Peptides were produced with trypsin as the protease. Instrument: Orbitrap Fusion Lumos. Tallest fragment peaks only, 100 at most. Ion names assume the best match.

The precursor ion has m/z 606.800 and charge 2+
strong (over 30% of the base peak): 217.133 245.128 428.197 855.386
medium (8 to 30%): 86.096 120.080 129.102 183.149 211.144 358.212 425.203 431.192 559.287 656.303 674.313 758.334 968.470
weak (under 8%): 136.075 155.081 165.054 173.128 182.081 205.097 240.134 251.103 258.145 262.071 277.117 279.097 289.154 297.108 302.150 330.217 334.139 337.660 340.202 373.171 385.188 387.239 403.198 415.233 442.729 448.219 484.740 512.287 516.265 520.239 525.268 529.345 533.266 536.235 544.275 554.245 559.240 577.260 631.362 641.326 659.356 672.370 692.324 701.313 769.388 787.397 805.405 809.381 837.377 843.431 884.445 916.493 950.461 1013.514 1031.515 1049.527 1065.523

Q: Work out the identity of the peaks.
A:
182.081,y(1)+ +Y
297.108,y(2)+ +D
425.203,y(3)+ +K
554.245,y(4)+ +E
701.313,y(5)+ +F
758.334,y(6)+ +G
855.386,y(7)+ +P
428.197,y(7)++
968.470,y(8)+ +L
484.740,y(8)++
1065.523,y(9)+ +P
533.266,y(9)++
245.128,b(2)+ +FP
358.212,b(3)+ +L
512.287,b(5)+ +PG
659.356,b(6)+ +F
916.493,b(8)+ +EK
1031.515,b(9)+ +D
516.265,b(9)++
279.097,y(2)-H2O+
536.235,y(4)-H2O+
837.377,y(7)-H2O+
950.461,y(8)-H2O+
340.202,b(3)-H2O+
1013.514,b(9)-H2O+
217.133,a(2)+
330.217,a(3)+
631.362,a(6)+
155.081,internal PG
183.149,internal PL-CO
205.097,internal GF
211.144,internal PL
240.134,internal EK-H2O
258.145,internal EK
277.117,internal FE
302.150,internal PGF
334.139,internal GFE
373.171,internal EKD
415.233,internal LPGF
431.192,internal PGFE
520.239,internal FEKD
559.287,internal PGFEK
641.326,internal PLPGFE
674.313,internal PGFEKD
86.096,Imm-L/I
120.080,Imm-F
136.075,Imm-Y

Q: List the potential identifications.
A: FPLPGFEKDY (99%)

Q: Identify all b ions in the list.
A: b2, b3, b5, b6, b8 and b9.

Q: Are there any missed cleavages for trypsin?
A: Cleavage was missed after K8, for a total of 1.